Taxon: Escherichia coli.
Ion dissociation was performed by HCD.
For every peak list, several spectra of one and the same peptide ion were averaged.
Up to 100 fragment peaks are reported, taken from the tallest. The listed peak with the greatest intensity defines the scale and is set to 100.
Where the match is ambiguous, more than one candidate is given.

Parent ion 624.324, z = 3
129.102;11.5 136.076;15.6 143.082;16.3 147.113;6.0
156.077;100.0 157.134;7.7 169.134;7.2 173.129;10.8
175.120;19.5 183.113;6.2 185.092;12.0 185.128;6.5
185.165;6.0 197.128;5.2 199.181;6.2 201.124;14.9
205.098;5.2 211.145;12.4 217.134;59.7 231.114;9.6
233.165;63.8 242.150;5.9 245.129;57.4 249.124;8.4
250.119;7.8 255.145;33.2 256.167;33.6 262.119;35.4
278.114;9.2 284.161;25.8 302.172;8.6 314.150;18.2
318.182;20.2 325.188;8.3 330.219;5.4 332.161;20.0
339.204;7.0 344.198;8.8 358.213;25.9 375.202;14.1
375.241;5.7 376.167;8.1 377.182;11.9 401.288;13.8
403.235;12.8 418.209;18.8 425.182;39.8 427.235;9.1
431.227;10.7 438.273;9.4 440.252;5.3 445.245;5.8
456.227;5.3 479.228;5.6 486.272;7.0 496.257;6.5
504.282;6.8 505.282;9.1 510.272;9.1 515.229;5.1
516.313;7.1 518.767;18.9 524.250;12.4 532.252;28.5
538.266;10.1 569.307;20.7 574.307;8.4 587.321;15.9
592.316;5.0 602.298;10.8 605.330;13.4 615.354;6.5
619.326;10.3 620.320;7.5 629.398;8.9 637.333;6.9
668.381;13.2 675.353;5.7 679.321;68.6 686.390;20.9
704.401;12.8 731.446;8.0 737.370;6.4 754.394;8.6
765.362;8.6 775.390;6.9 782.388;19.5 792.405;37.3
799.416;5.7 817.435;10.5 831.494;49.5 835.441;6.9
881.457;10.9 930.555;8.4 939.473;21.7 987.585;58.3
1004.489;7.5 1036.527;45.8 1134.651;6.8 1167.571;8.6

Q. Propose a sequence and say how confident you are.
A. AALFTTVMPFIFNYVH
P(correct): 0.99
Lower-ranked matches: nothing close

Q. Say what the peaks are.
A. y1+ = 156.077 | y5+ = 679.321 | y8+ = 1036.527 | internal FNY = 425.182 | y6+ = 792.405 | b3+ = 256.167 | y2+ = 255.145 | y4+ = 532.252 | internal PFI = 358.213 | internal TTV-H2O = 284.161 | y7+ = 939.473 | b7-H2O+ = 686.390 | internal TVM = 332.161 | internal PFIFNY = 782.388 | y8++ = 518.767 | y3+ = 418.209 | internal TVM-H2O = 314.150 | b2+ = 143.082 | b6-H2O+ = 587.321 | immonium Y = 136.076 | internal IFN = 375.202 | b6+ = 605.330 | b7+ = 704.401 | b4+ = 403.235 | internal FNYV = 524.250 | internal NYV = 377.182 | b8-H2O+ = 817.435 | internal PFIFN = 619.326 | internal IFNY = 538.266 | internal PFIF = 505.282 | y9+ = 1167.571 | internal TTV = 302.172 | internal MPF = 376.167 | internal PFIFN M+1 = 620.320 | b5-H2O+ = 486.272 | b8+ = 835.441 | b5+ = 504.282 | a4+ = 375.241 | y4-NH3+ = 515.229

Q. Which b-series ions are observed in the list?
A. b2, b3, b4, b5, b6, b7 and b8.

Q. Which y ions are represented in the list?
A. y1, y2, y3, y4, y5, y6, y7, y8 and y9.